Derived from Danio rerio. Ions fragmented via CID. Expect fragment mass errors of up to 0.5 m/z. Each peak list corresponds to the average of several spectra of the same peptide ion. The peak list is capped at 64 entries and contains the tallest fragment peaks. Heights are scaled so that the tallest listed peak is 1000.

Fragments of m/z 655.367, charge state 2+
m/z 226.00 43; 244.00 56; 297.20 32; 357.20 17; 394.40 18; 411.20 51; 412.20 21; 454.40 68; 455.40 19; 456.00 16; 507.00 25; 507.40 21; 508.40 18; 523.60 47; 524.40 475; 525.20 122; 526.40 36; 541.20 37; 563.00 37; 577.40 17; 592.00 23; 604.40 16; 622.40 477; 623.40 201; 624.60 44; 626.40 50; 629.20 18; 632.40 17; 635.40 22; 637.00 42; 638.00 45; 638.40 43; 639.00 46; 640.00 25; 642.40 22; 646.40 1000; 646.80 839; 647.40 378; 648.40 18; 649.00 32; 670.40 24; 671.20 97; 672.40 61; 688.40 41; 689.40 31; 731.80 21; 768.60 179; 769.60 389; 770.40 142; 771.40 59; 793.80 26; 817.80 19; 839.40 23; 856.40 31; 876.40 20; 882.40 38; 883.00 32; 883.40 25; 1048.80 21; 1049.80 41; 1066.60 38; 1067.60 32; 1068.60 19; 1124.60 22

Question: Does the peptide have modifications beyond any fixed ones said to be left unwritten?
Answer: The answer is no.

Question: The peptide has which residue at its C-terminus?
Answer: It is lysine (K).

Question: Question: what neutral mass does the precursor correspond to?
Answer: Using (m/z − 1.00728) × 2, the mass is 1308.719 Da.

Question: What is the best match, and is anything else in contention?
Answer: {"QGQNLFPAPLPK": 0.99}

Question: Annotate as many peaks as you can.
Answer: y(2) = 244.00, y(4) = 454.40, y(6) = 622.40, y(7) = 769.60, y(10) = 1124.60, y(10) 2+ = 563.00, b(5) = 541.20, b(6) = 688.40, b(8) = 856.40, b(10) = 1066.60, y(5)-H2O = 507.40, b(3)-NH3 = 297.20, b(4)-NH3 = 411.20, b(5)-NH3 = 524.40, b(6)-H2O = 670.40, b(6)-NH3 = 671.20, b(7)-NH3 = 768.60, b(8)-NH3 = 839.40, prec-H2O 2+ = 646.40, y(4) isotope = 455.40, y(6) isotope = 623.40, y(7) isotope = 770.40, b(10) isotope = 1067.60